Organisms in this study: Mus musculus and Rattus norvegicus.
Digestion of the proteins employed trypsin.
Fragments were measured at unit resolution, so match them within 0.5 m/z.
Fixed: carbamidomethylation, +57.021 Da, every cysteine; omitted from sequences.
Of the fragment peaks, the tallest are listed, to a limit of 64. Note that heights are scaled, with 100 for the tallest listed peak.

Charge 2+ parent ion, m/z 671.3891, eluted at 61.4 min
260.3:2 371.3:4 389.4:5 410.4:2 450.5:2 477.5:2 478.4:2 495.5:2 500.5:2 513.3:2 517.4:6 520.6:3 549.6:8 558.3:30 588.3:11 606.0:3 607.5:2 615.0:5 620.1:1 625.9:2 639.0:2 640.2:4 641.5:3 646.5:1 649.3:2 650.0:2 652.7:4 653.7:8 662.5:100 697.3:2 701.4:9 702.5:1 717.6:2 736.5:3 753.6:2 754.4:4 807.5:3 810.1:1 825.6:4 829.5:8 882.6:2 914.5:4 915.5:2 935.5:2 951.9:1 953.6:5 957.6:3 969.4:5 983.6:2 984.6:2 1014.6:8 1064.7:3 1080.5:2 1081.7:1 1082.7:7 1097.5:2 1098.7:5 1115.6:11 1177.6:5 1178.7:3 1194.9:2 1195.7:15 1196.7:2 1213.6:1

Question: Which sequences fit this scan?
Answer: LLTGQQLAQEIK
Posterior probability: 99%

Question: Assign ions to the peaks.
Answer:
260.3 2 y2
371.3 4 y3-H2O
389.4 5 y3
410.4 2 unknown
450.5 2 unknown
477.5 2 unknown
478.4 2 unknown
495.5 2 unknown
500.5 2 unknown
513.3 2 b5
517.4 6 y4
520.6 3 unknown
549.6 8 unknown
558.3 30 y10++
588.3 11 y5
606.0 3 unknown
607.5 2 unknown
615.0 5 y11++
620.1 1 unknown
625.9 2 unknown
639.0 2 unknown
640.2 4 unknown
641.5 3 b6
646.5 1 unknown
649.3 2 unknown
650.0 2 unknown
652.7 4 unknown
653.7 8 unknown
662.5 100 precursor-H2O++
697.3 2 unknown
701.4 9 y6
702.5 1 y6 iso1
717.6 2 unknown
736.5 3 b7-H2O
753.6 2 unknown
754.4 4 b7
807.5 3 b8-H2O
810.1 1 unknown
825.6 4 b8
829.5 8 y7
882.6 2 unknown
914.5 4 unknown
915.5 2 unknown
935.5 2 b9-H2O
951.9 1 unknown
953.6 5 b9
957.6 3 y8
969.4 5 unknown
983.6 2 unknown
984.6 2 unknown
1014.6 8 y9
1064.7 3 b10-H2O
1080.5 2 unknown
1081.7 1 unknown
1082.7 7 b10
1097.5 2 unknown
1098.7 5 y10-NH3
1115.6 11 y10
1177.6 5 unknown
1178.7 3 unknown
1194.9 2 unknown
1195.7 15 b11
1196.7 2 b11 iso1
1213.6 1 unknown